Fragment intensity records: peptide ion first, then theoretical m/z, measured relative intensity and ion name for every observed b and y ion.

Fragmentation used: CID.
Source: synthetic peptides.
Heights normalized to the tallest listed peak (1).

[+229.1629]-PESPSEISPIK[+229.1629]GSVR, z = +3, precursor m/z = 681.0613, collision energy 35
418.241 ... 0.09 y4;
444.795 ... 0.12 y6 2+;
456.266 ... 0.31 b2;
493.321 ... 0.25 y7 2+;
536.837 ... 0.31 y8 2+;
543.298 ... 0.25 b3;
593.379 ... 0.69 y9 2+;
640.350 ... 0.03 b4;
657.901 ... 0.06 y10 2+;
701.417 ... 0.09 y11 2+;
727.382 ... 0.56 b5;
749.943 ... 0.44 y12 2+;
775.499 ... 0.09 y5;
793.459 ... 0.72 y13 2+;
812.472 ... 0.19 b11 2+;
840.982 ... 0.09 b12 2+;
856.425 ... 1.00 b6;
857.980 ... 0.22 y14 2+;
884.498 ... 0.28 b13 2+;
888.583 ... 0.09 y6;
934.032 ... 0.41 b14 2+;
969.509 ... 0.16 b7;
985.636 ... 0.25 y7;
1056.541 ... 0.09 b8;
1072.668 ... 0.16 y8;
1185.752 ... 0.09 y9;
1498.879 ... 0.03 y12

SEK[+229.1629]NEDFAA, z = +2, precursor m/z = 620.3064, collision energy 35
308.160 ... 0.02 y3;
423.187 ... 0.01 y4;
466.730 ... 0.03 b6 2+;
512.269 ... 0.03 y7 2+;
540.264 ... 0.44 b7 2+;
552.230 ... 0.01 y5;
574.340 ... 0.04 b3;
575.783 ... 1.00 b8 2+;
576.790 ... 0.28 y8 2+;
666.273 ... 0.01 y6;
688.383 ... 0.02 b4;
817.425 ... 0.04 b5;
932.452 ... 0.06 b6;
1079.521 ... 0.03 b7

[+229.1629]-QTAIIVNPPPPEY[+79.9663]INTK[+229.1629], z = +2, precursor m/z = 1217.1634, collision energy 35
358.229 ... 0.01 b1;
459.276 ... 0.02 b2;
530.314 ... 0.10 b3;
591.366 ... 0.01 y3;
643.398 ... 0.21 b4;
684.344 ... 0.02 y9 2+;
756.482 ... 0.24 b5;
855.550 ... 0.32 b6;
947.480 ... 0.02 y5;
952.510 ... 0.07 y14 2+;
969.593 ... 1.00 b7;
988.029 ... 0.01 y15 2+;
1066.646 ... 0.09 b8;
1163.699 ... 0.04 b9;
1173.575 ... 0.04 y7;
1270.628 ... 0.15 y8;
1367.681 ... 0.30 y9;
1464.734 ... 0.95 y10;
1578.777 ... 0.09 y11;
1677.845 ... 0.07 y12;
1790.929 ... 0.05 y13;
1904.013 ... 0.01 y14

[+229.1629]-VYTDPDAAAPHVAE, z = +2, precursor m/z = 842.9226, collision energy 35
329.239 ... 0.05 b1;
455.225 ... 0.05 y4;
492.302 ... 0.03 b2;
546.751 ... 0.01 y11 2+;
552.278 ... 0.39 y5;
593.350 ... 0.06 b3;
597.275 ... 0.02 y12 2+;
623.315 ... 0.10 y6;
678.807 ... 0.06 y13 2+;
684.343 ... 0.81 b11 2+;
694.352 ... 0.02 y7;
708.377 ... 0.83 b4;
733.878 ... 1.00 b12 2+;
765.389 ... 0.20 y8;
769.396 ... 0.68 b13 2+;
805.429 ... 0.15 b5;
880.416 ... 0.02 y9;
920.456 ... 0.22 b6;
977.469 ... 0.41 y10;
991.493 ... 0.07 b7;
1062.531 ... 0.18 b8;
1092.496 ... 0.02 y11;
1133.568 ... 0.77 b9;
1193.543 ... 0.02 y12;
1230.620 ... 0.02 b10;
1356.607 ... 0.03 y13

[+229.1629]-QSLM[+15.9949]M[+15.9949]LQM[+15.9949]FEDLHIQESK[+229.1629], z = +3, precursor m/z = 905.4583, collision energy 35
376.276 ... 0.25 y1;
463.308 ... 0.38 y2;
485.780 ... 0.25 y6 2+;
542.322 ... 0.50 y7 2+;
592.350 ... 0.25 y3;
599.835 ... 0.12 y8 2+;
705.380 ... 0.12 b4;
720.409 ... 1.00 y4;
811.408 ... 0.12 y11 2+;
833.493 ... 0.75 y5;
852.416 ... 0.38 b5;
875.438 ... 0.38 y12 2+;
941.441 ... 0.50 b13 2+;
965.500 ... 0.38 b6;
970.552 ... 0.38 y6;
997.983 ... 0.50 b14 2+;
1093.558 ... 0.12 b7;
1126.534 ... 0.12 b16 2+;
1179.073 ... 0.12 y17 2+

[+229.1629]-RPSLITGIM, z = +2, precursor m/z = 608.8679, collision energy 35
263.142 ... 0.03 y2;
342.224 ... 0.03 b4 2+;
386.271 ... 0.07 b1;
398.766 ... 0.07 b5 2+;
421.212 ... 0.02 y4;
449.290 ... 0.12 b6 2+;
477.800 ... 0.97 b7 2+;
534.296 ... 1.00 y5;
570.356 ... 0.01 b3;
683.440 ... 0.04 b4;
796.524 ... 0.13 b5;
831.464 ... 0.05 y8;
897.572 ... 0.06 b6;
954.593 ... 0.33 b7;
1067.677 ... 0.08 b8

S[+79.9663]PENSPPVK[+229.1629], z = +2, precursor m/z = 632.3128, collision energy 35
265.058 ... 0.02 b2;
335.228 ... 0.18 y4 2+;
376.276 ... 0.48 y1;
378.744 ... 0.05 y5 2+;
394.101 ... 0.09 b3;
435.766 ... 0.06 y6 2+;
475.344 ... 0.04 y2;
500.287 ... 0.06 y7 2+;
508.144 ... 0.12 b4;
548.814 ... 0.06 y8 2+;
572.397 ... 0.15 y3;
595.176 ... 0.33 b5;
669.450 ... 1.00 y4;
692.229 ... 0.01 b6;
756.482 ... 0.31 y5;
870.525 ... 0.30 y6;
888.350 ... 0.11 b8

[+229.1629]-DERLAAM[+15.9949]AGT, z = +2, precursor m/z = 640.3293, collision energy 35
345.197 ... 1.00 b1;
443.253 ... 0.33 b6 2+;
516.771 ... 0.33 b7 2+;
552.289 ... 0.33 b8 2+;
580.800 ... 1.00 b9 2+;
935.461 ... 0.67 y9

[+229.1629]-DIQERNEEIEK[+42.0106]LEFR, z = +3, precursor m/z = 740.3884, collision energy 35
282.661 ... 0.02 y4 2+;
322.187 ... 0.37 y2;
345.197 ... 0.13 b1;
436.245 ... 0.09 b5 2+;
451.230 ... 0.03 y3;
458.281 ... 0.06 b2;
493.267 ... 0.07 b6 2+;
557.788 ... 0.11 b7 2+;
564.314 ... 0.05 y4;
586.340 ... 0.10 b3;
622.309 ... 0.30 b8 2+;
678.852 ... 0.05 b9 2+;
715.382 ... 0.14 b4;
734.420 ... 0.16 y5;
743.373 ... 0.05 b10 2+;
752.891 ... 0.20 y11 2+;
817.413 ... 0.02 y12 2+;
828.426 ... 0.52 b11 2+;
863.462 ... 0.11 y6;
871.484 ... 0.08 b5;
881.442 ... 0.02 y13 2+;
884.968 ... 0.34 b12 2+;
937.984 ... 0.33 y14 2+;
949.489 ... 1.00 b13 2+;
976.546 ... 0.14 y7;
1023.023 ... 0.06 b14 2+;
1105.589 ... 0.11 y8;
1234.631 ... 0.03 y9;
1243.612 ... 0.01 b8;
1348.674 ... 0.03 y10;
1356.696 ... 0.01 b9;
1485.738 ... 0.03 b10

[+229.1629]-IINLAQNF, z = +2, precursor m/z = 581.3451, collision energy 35
166.086 ... 0.04 y1;
280.129 ... 0.38 y2;
343.254 ... 0.11 b1;
408.188 ... 0.29 y3;
456.338 ... 0.16 b2;
479.225 ... 0.16 y4;
570.381 ... 0.15 b3;
592.309 ... 0.04 y5;
683.465 ... 0.31 b4;
706.352 ... 0.07 y6;
754.502 ... 0.76 b5;
819.436 ... 0.04 y7;
882.561 ... 1.00 b6;
996.604 ... 0.09 b7

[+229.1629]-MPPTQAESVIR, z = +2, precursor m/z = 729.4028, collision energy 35
361.211 ... 0.39 b1;
458.263 ... 0.02 b2;
474.303 ... 0.13 y4;
500.775 ... 0.03 y9 2+;
549.301 ... 0.57 y10 2+;
603.346 ... 0.01 y5;
656.364 ... 0.01 b4;
674.383 ... 0.03 y6;
784.422 ... 0.03 b5;
802.442 ... 0.02 y7;
855.460 ... 0.01 b6;
903.489 ... 0.03 y8;
984.502 ... 0.13 b7;
1000.542 ... 0.07 y9;
1071.534 ... 0.01 b8;
1097.595 ... 1.00 y10;
1170.603 ... 0.03 b9;
1283.687 ... 0.05 b10

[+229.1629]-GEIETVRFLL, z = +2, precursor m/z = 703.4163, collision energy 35
245.186 ... 0.03 y2;
287.192 ... 0.03 b1;
416.234 ... 0.26 b2;
507.793 ... 0.38 b7 2+;
529.318 ... 0.18 b3;
548.355 ... 0.09 y4;
581.327 ... 0.38 b8 2+;
637.869 ... 1.00 b9 2+;
647.424 ... 0.59 y5;
658.361 ... 0.44 b4;
748.472 ... 0.26 y6;
759.409 ... 0.18 b5;
858.477 ... 0.12 b6;
877.514 ... 0.12 y7;
990.598 ... 0.24 y8;
1119.641 ... 0.06 y9

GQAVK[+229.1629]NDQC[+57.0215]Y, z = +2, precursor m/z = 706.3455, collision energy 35
257.124 ... 0.16 b3;
342.112 ... 0.49 y2;
356.193 ... 0.09 b4;
357.229 ... 0.02 b5 2+;
414.250 ... 0.01 b6 2+;
470.170 ... 0.16 y3;
471.764 ... 0.10 b7 2+;
528.753 ... 0.10 y6 2+;
535.793 ... 0.09 b8 2+;
578.287 ... 0.21 y7 2+;
585.197 ... 0.21 y4;
613.805 ... 0.64 y8 2+;
615.809 ... 1.00 b9 2+;
677.835 ... 0.02 y9 2+;
699.240 ... 0.08 y5;
713.451 ... 0.51 b5;
827.494 ... 0.25 b6;
942.521 ... 0.48 b7;
1056.498 ... 0.70 y6;
1070.579 ... 0.67 b8;
1155.567 ... 0.18 y7;
1226.604 ... 0.11 y8